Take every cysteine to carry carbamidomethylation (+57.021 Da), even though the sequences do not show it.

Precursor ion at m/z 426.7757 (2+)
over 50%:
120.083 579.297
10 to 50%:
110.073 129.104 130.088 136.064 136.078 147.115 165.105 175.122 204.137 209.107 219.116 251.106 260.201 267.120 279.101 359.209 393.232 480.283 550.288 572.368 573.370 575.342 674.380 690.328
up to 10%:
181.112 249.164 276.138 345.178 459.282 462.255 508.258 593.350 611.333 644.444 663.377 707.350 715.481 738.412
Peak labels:
m/z 110.073: imm H
m/z 129.104: y1-H2O+
m/z 130.088: y1-NH3+
m/z 147.115: y1+
m/z 181.112: a2+
m/z 209.107: b2+
m/z 260.201: y2+
m/z 393.232: b4+
m/z 462.255: b5-H2O+
m/z 575.342: b6-H2O+
m/z 593.350: b6+
m/z 644.444: y6+
m/z 715.481: y7+
Leading candidate: HALASILK (prob. 99%)
Precursor error: +16.4 ppm
Backbone bonds with an ion: 5 of 7
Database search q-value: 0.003
Neutral mass: 851.537 Da
Peptide ends: one end was not made by the enzyme

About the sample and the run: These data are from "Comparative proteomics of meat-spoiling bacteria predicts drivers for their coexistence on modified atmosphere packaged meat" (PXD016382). Conditions of this sample: material: bacterial cells; medium: meat simulation medium; time: exponential growth phase. Digestion of the proteins employed trypsin. Measured on Q Exactive HF-X (HCD).